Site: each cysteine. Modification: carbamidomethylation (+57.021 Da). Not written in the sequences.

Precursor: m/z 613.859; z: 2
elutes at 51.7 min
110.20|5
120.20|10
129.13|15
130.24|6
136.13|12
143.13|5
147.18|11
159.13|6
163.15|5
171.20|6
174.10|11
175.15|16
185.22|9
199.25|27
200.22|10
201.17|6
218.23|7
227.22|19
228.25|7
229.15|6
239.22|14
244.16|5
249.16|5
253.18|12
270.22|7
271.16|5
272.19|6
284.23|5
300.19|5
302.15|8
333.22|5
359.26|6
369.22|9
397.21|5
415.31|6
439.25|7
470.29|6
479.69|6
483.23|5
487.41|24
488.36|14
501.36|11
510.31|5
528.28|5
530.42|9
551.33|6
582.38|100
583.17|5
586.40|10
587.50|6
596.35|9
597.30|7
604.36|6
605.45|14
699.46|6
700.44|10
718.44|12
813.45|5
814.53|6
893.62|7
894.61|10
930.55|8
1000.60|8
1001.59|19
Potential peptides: {"LLADDLVPSRK": "65%", "LLADDIVPSRK": "30%"}
Explained peaks, taking the likeliest candidate:
* 147.18 = y1
* 487.41 = y4
* 586.40 = y5
* 699.46 = y6
* 814.53 = y7
* 1000.60 = y9
* 227.22 = b2
* 528.28 = b5
* 129.13 = y1-H2O
* 470.29 = y4-NH3
* 510.31 = b5-H2O
* 199.25 = a2
* 270.22 = a3

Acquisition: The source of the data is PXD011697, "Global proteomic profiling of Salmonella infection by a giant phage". Conditions of this sample: organism: Salmonella enterica serovar Typhimurium; material: cells; medium: M9CA medium with glucose. Proteins were proteolysed with trypsin. Data acquired on Orbitrap Fusion Lumos. MS2 resolution: low (0.5 m/z tolerance).